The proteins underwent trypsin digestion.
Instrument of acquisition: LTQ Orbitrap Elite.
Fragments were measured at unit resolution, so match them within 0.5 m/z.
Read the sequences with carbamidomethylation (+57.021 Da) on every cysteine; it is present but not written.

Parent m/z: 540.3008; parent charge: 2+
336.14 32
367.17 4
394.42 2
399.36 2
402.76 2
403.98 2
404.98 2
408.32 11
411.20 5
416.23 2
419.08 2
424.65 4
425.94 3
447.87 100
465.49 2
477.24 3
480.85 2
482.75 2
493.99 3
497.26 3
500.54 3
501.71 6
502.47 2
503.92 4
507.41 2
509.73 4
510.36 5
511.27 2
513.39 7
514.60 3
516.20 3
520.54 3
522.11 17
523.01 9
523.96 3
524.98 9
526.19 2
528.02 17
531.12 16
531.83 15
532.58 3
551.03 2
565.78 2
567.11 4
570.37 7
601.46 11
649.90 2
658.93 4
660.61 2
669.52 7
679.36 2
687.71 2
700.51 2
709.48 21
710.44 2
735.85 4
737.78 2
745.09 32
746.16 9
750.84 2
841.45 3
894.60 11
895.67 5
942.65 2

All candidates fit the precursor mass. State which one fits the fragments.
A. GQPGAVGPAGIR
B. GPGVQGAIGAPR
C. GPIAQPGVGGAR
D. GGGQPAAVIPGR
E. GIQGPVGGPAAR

The answer is A. b and y ions matched: 11 for A, 3 for B, 1 for C, 0 for D and 1 for E.

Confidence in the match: very high, 99%
Fragment assignments: y10^2+ 447.87, y10 894.60, y7 669.52, y6 570.37, y5 513.39, b5 411.20, y10 iso1 895.67, b6 510.36